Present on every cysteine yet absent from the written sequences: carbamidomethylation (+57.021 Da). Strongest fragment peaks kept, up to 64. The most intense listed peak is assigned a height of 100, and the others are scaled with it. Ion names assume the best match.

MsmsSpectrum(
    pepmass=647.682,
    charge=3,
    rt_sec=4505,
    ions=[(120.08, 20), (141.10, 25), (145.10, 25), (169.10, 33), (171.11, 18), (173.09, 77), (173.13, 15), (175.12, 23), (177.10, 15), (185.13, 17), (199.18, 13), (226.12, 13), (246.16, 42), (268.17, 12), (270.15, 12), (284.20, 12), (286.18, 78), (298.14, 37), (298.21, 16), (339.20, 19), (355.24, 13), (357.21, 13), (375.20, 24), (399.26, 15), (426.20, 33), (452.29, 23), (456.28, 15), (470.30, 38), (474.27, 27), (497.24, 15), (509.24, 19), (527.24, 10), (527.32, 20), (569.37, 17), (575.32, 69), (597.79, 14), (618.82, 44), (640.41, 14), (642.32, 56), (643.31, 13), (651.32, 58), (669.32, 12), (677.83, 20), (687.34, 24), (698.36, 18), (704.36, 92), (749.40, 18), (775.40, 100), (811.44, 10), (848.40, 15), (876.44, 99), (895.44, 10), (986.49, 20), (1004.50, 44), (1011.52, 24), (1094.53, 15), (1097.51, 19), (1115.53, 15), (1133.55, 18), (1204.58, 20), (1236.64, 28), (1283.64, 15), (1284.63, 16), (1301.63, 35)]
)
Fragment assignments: 775.40 is y7 | 876.44 is y8 | 704.36 is y6 | 286.18 is b3 | 173.09 is b2 | 575.32 is y5 | 651.32 is y12++ | 642.32 is y12-H2O++ | 1004.50 is y9 | 246.16 is y2 | 470.30 is b5 | 298.14 is PAE internal | 1301.63 is y12 | 169.10 is AP internal | 426.20 is PAEQ internal | 474.27 is y4 | 141.10 is AP-CO internal | 145.10 is a2 | 375.20 is y3 | 687.34 is y6-NH3 | 175.12 is y1 | 452.29 is b5-H2O | 1204.58 is y11 | 677.83 is y13-H2O++ | 986.49 is y9-H2O | 339.20 is AVAP internal | 171.11 is AV internal | 1133.55 is y10 | 569.37 is b6 | 185.13 is AL internal | 1284.63 is y12-NH3 | 298.21 is ALL internal | 1283.64 is y12-H2O | 399.26 is b4 | 1115.53 is y10-H2O | 640.41 is b7 | 355.24 is LAVA internal | 268.17 is b3-H2O | 284.20 is LAV internal | 527.24 is PAEQT internal
Top hit: TALLAVAPAEQTAETVEAR
Posterior probability: 99%
Competing matches: none in contention
PTMs: none | Source protein: C3H1-type domain-containing protein (TGME49_306400, S8G6X4) | Taxon: Toxoplasma gondii | Precursor neutral mass: 1940.024 Da | Order not shown by the fragments: T1-A2

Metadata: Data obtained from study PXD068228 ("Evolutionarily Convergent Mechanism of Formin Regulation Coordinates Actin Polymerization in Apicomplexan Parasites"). The sample comes from Toxoplasma gondii ME49. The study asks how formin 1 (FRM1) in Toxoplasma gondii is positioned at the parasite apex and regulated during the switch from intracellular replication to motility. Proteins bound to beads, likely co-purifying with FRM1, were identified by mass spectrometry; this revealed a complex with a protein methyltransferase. Sample conditions: strain: ME49; extract: in-gel tryptic digest. The proteins were cleaved with trypsin. Mass spectrometer used: Orbitrap Eclipse.